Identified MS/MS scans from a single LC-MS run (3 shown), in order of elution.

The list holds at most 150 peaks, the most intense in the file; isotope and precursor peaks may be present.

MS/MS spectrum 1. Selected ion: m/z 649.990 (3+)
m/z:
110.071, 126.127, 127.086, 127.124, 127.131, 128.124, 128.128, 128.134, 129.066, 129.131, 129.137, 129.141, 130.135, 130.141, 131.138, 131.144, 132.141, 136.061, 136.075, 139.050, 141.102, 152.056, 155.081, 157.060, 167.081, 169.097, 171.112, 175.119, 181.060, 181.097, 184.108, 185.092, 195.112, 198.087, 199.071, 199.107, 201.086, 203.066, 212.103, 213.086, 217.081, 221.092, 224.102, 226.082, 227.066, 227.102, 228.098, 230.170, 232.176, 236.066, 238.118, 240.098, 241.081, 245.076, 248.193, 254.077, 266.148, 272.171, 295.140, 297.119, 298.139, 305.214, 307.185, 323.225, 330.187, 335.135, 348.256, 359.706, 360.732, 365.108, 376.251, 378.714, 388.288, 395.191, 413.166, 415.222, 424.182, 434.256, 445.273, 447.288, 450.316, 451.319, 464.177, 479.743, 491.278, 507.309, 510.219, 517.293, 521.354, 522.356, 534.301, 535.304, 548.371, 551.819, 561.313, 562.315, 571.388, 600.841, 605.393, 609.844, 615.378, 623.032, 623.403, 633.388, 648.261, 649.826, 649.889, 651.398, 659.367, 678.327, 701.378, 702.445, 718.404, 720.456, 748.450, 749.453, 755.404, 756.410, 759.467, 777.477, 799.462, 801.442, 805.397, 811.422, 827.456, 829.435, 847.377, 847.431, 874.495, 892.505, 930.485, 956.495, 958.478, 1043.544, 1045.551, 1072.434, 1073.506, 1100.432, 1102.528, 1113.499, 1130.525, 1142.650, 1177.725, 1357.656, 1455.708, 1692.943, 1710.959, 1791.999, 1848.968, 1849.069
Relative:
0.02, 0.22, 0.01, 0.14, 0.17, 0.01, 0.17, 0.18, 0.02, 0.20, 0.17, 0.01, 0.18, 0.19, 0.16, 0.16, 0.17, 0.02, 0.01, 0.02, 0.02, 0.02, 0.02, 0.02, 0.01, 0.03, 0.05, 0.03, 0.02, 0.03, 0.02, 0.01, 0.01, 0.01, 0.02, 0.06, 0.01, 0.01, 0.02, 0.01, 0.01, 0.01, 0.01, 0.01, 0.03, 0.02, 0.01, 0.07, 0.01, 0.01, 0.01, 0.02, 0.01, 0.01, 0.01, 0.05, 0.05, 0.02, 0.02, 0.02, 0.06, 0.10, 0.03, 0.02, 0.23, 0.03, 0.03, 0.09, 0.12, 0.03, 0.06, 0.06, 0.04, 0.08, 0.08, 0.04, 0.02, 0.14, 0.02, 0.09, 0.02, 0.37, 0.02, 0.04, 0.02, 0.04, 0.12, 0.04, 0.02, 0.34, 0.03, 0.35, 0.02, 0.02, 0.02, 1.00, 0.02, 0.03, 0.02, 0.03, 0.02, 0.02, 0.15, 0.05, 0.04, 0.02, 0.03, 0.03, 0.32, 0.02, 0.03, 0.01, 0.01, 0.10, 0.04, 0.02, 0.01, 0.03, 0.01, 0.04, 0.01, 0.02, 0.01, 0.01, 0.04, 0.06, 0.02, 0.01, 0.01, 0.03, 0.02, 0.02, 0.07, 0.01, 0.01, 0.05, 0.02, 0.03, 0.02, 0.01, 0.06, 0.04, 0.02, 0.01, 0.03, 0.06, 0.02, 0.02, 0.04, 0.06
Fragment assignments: reporter (126.127); reporter (127.124); reporter (127.131); reporter (128.124); reporter (128.128); reporter (128.134); reporter (129.131); reporter (129.137); reporter (129.141); reporter (130.135); reporter (130.141); reporter (131.138); reporter (131.144); reporter (132.141); intact tag (305.214); y4++ (360.732); b1+ (434.256); y1+ (451.319); a2+ (507.309); b2-H2O+ (517.293); y2+ (522.356); b2+ (535.304); y3-H2O+ (605.393); y3+ (623.403); b4-H3PO4+ (701.378); y4-H2O+ (702.445); y4+ (720.456); y5-H2O+ (759.467); y5+ (777.477); b5-H3PO4+ (829.435); y6-H2O+ (874.495); y6+ (892.505); b6-H3PO4+ (958.478); b7-H3PO4+ (1073.506); b8-H3PO4+ (1130.525)
What it could be: {"(+304.21)-ETPS(+79.97)QEN(+0.98)GPTAK(+304.21)": "90%"}
Mods: a TMTpro tag on the N-terminus, phosphorylation on S4, deamidation on N7 and a TMTpro tag on K12
Protein's organism: Mus musculus
Precursor neutral mass: 1946.948 Da
Residues whose order the peaks leave open: P3-E6

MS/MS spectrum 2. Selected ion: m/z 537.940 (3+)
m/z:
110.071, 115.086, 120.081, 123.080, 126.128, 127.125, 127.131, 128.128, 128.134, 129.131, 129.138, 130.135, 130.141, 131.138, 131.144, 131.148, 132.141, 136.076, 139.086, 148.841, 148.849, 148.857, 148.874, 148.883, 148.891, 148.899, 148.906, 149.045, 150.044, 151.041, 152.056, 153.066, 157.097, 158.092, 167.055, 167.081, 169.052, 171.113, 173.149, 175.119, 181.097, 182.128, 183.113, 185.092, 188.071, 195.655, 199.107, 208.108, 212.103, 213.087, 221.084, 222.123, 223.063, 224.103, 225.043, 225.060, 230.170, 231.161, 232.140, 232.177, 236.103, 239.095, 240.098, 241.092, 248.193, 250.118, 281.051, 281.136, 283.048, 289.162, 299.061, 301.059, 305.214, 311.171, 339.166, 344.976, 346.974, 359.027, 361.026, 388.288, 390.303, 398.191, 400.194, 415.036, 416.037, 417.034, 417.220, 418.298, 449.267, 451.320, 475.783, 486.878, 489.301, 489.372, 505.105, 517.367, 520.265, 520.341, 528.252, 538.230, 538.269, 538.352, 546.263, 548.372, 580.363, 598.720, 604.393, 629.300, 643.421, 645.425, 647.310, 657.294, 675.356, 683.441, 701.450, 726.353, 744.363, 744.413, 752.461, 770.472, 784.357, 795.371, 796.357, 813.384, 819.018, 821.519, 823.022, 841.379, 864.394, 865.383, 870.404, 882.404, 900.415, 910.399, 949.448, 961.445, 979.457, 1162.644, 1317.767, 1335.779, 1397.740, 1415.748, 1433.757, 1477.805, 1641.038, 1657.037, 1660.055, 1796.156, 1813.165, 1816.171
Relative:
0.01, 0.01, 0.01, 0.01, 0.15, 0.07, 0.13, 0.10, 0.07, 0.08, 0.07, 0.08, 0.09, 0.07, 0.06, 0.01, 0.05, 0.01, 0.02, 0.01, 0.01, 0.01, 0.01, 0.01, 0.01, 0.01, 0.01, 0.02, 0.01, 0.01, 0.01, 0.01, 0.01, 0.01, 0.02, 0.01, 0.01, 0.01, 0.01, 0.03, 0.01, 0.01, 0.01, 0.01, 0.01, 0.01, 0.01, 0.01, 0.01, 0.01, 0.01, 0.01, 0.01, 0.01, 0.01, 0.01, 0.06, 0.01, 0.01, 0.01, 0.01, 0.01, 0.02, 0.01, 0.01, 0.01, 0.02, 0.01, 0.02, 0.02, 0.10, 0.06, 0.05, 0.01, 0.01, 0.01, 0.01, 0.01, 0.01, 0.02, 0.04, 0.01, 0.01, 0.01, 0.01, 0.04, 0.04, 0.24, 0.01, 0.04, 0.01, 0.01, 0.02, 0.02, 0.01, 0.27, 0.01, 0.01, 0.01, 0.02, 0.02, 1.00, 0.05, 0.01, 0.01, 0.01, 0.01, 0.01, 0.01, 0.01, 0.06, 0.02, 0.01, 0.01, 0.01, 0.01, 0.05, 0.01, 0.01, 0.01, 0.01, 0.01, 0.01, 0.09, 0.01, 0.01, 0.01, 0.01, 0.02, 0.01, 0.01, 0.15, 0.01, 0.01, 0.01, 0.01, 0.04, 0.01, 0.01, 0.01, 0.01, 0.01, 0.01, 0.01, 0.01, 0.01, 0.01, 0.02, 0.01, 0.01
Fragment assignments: reporter (126.128); reporter (127.125); reporter (127.131); reporter (128.128); reporter (128.134); reporter (129.131); reporter (129.138); reporter (130.135); reporter (130.141); reporter (131.138); reporter (131.144); reporter (131.148); reporter (132.141); internal-PS-CO (157.097); y1-NH3+ (158.092); internal-PS-H2O (167.081); internal-PT-CO (171.113); y1+ (175.119); internal-PT-H2O (181.097); internal-PS (185.092); internal-PT (199.107); y2+ (232.140); y3+ (289.162); intact tag (305.214); a1+ (390.303); y4-NH3+ (400.194); y4+ (417.220); b1+ (418.298); a2+ (489.372); b2+ (517.367); y5-H2O+ (528.252); y5+ (546.263); y6-H2O+ (629.300); y6+ (647.310); b4-H2O+ (683.441); b4+ (701.450); y7-H2O+ (726.353); y7+ (744.363); b5-H3PO4+ (770.472); y8-H3PO4+ (813.384); y9-H3PO4+ (900.415)
What it could be: {"(+304.21)-IVPSS(+79.97)PTEQGGR": "95%"}
Mods: a TMTpro tag on the N-terminus and phosphorylation on S5
Precursor neutral mass: 1610.798 Da
Peptide ends: one end was not made by the enzyme
Residues whose order the peaks leave open: P3-S4

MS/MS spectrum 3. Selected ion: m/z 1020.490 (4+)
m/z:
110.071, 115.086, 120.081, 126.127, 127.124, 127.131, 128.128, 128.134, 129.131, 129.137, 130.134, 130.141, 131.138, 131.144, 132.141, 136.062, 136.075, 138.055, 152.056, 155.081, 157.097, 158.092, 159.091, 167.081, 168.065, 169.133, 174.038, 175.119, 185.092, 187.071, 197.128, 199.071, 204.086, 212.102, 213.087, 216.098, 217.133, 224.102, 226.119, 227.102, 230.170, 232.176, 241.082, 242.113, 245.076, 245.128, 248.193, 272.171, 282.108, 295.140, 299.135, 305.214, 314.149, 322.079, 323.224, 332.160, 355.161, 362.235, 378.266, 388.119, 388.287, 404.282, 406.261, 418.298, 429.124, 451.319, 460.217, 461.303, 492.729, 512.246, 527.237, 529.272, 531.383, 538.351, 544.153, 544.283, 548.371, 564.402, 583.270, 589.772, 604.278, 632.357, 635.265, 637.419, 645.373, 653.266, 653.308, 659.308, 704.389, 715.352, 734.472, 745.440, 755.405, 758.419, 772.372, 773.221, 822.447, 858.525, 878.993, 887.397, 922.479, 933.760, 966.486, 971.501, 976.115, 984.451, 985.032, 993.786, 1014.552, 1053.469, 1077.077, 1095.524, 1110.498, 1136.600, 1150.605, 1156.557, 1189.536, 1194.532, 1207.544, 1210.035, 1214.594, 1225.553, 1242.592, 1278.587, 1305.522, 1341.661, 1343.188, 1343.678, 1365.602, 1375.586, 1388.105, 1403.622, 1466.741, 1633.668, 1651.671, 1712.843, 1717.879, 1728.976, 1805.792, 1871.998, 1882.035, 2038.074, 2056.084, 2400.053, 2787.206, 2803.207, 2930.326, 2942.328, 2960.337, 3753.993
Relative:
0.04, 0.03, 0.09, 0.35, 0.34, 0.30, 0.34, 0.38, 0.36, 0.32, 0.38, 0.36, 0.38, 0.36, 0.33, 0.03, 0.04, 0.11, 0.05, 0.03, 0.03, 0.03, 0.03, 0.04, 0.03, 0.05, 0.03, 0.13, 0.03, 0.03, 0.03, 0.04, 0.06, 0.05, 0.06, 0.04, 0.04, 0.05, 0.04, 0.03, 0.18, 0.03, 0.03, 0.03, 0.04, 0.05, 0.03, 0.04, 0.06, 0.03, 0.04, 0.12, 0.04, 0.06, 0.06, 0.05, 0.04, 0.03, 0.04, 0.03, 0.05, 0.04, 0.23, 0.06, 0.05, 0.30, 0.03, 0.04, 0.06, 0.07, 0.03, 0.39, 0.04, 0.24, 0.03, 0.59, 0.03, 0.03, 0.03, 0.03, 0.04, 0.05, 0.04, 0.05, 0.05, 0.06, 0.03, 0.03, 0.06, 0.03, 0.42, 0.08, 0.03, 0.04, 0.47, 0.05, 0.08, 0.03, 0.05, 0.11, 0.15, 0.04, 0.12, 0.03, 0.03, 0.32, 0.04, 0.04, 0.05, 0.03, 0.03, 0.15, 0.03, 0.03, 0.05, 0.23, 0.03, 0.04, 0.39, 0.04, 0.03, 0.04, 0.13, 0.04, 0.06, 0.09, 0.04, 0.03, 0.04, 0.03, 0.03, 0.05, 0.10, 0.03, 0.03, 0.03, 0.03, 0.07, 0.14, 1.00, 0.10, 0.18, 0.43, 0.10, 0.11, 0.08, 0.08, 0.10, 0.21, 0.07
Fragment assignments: immonium F (120.081); reporter (126.127); reporter (127.124); reporter (127.131); reporter (128.128); reporter (128.134); reporter (129.131); reporter (129.137); reporter (130.134); reporter (130.141); reporter (131.138); reporter (131.144); reporter (132.141); internal-PG (155.081); internal-PS-CO (157.097); y1-NH3+ (158.092); immonium W (159.091); internal-PS-H2O (167.081); y1+ (175.119); internal-PS (185.092); internal-DP (213.087); internal-SQ (216.098); internal-PF-CO (217.133); internal-PQ (226.119); internal-PE (227.102); internal-PF (245.128); intact tag (305.214); internal-SPF-H2O (314.149); internal-PGS(+79.97) (322.079); internal-SPF (332.160); internal-PEQ (355.161); a1+ (378.266); b1+ (406.261); internal-PFSQ (460.217); y8++ (492.729); y4-NH3+ (512.246); y9-H3PO4++ (527.237); y4+ (529.272); internal-PEQLD (583.270); y11-H3PO4++ (604.278); b3+ (632.357); b9++ (645.373); y11++ (653.266); y5+ (715.352); b4+ (745.440); b11++ (758.419); y6+ (772.372); b12++ (822.447); b5+ (858.525); b13++ (878.993); y7+ (887.397); y8+ (984.451); b15++ (985.032); y9-H3PO4+ (1053.469); b17++ (1077.077); y10-H3PO4+ (1110.498); b18++ (1150.605); y11-H3PO4+ (1207.544); y12-H3PO4+ (1278.587); y11+ (1305.522); b22-H2O++ (1343.188); b14+ (1871.998); b16-H2O+ (2038.074); b16+ (2056.084)
What it could be: {"(+304.21)-TPELLTSSRPEQLDPSPFSQTSAPGS(+79.97)PN(+0.98)GWPQER": "90%"}
Mods: a TMTpro tag on the N-terminus, phosphorylation on S26 and deamidation on N28
Protein's organism: Mus musculus
Precursor neutral mass: 4077.931 Da
Residues whose order the peaks leave open: P2-E3, T6-R9, P10-E11, S19-A23, P24-S26, P31-E33

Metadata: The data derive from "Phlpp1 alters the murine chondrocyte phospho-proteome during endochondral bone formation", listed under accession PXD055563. Organism: Mus musculus. The sample: material: chondrocytes; extract: phosphopeptide enriched (Fe-NTA); fraction: 08. Peptides were produced with trypsin as the protease. Note that the instrument was Orbitrap Fusion Lumos.